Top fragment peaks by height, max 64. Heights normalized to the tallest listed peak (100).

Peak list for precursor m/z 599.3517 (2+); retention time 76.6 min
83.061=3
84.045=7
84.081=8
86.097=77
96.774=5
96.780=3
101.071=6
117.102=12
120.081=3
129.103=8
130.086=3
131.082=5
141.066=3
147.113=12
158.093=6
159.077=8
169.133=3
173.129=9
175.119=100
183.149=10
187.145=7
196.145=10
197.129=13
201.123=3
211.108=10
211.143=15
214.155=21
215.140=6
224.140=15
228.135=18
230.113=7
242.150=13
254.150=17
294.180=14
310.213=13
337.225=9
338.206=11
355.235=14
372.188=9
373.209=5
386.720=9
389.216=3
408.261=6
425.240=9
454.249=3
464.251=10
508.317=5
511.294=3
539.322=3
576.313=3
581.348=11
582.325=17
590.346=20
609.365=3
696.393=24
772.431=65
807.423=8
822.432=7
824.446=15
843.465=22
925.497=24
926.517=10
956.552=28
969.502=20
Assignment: QLLAPVNSISR
Confidence: near certain, 99%
Alternative assignments: none
PTMs: none
Formula: C52H92N16O16
Calculated monoisotopic mass: 1196.6877 Da
Mass error: +0.9 ppm
Share of listed intensity explained: 54%
Backbone bonds with an ion: 5 of 10
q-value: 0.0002
Protein match: Glutathione S-transferase GstA (gstA, P0A9D3)
Protein positions: 81-91
Species: Escherichia coli
Order taken from the database: Q1-L2, P5-V6, N7-S10
Explained peaks: 175.119 y1; 86.097 L/I immonium; 772.431 y7; 956.552 y9; 843.465 y8; 214.155 a2; 590.346 precursor-H2O++; 224.140 b2-H2O; 355.235 b3; 242.150 b2; 197.129 int. PV; 338.206 b3-NH3; 386.720 y7++; 173.129 int. SI-CO; 337.225 b3-H2O; 84.045 Q-NH3 immonium; 101.071 a1; 158.093 y1-NH3; 408.261 b4-H2O; 169.133 int. PV-CO; 201.123 int. SI; 576.313 y5
Likely interfering peptide: ASLTQSTTLFK (2+), giving 147.113 y1; 159.077 b2; 294.180 y2; 373.209 b4; 508.317 y4; 609.365 y5; 696.393 y6; 824.446 y7; 925.497 y8

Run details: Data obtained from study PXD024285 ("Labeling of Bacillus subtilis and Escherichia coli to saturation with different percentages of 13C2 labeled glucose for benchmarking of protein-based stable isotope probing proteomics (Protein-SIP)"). Species listed for the study: Escherichia coli and Bacillus subtilis subsp. subtilis 6051-HGW. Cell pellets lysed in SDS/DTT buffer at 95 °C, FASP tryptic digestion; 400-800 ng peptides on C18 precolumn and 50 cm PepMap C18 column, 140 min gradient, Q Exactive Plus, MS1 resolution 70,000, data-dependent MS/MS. The sample: strain: K12; material: cells; medium: M9 minimal medium with glucose; treatment: glucose-2-13C labeling; dose: 0% 13C2 glucose (natural abundance). Proteins were cut into peptides with trypsin. These are HCD spectra acquired on Q Exactive Plus.